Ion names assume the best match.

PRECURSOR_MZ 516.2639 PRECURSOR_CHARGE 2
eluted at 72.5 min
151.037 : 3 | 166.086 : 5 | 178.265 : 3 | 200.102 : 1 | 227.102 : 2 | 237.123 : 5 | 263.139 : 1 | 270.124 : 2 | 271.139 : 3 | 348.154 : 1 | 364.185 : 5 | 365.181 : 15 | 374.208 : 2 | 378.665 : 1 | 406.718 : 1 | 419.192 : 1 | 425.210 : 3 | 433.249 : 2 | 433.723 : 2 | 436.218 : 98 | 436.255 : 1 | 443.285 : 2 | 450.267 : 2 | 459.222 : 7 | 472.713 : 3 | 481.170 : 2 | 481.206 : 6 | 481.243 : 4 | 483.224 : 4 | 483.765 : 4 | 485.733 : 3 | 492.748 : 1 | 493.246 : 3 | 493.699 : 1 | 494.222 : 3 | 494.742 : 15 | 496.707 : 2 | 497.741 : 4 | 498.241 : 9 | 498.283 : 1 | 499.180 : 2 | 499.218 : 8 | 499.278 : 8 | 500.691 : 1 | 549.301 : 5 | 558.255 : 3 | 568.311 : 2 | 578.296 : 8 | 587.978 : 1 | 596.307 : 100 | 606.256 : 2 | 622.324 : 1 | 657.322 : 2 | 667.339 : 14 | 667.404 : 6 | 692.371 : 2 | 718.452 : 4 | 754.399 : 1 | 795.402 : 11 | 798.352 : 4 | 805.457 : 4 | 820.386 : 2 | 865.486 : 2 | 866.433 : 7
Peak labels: 166.086: y1; 200.102: AQ internal; 237.123: y2; 271.139: AQA internal; 348.154: y3-NH3; 365.181: y3; 419.192: y4-NH3; 436.218: y4; 483.224: b4; 549.301: y5; 568.311: a5; 578.296: b5-H2O; 596.307: b5; 667.339: b6; 795.402: b7; 866.433: b8
Shortlist:
- FYTAIAQAF (very high)
Calculated monoisotopic mass: 1030.5124 Da
Error: +0.8 ppm
Backbone bonds with an ion: 5 of 8
Source protein: E3 ubiquitin-protein ligase UBR5 (UBR5, O95071)
Location: 2295-2303
Protein's organism: Homo sapiens
Measured neutral mass: 1030.513 Da
Stretches of unproven order: F1-A4

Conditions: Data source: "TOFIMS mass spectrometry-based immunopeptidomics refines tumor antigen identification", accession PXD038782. The sample material stems from Homo sapiens. Which protease was used? None; the peptides were measured undigested. The method of fragmentation was CID.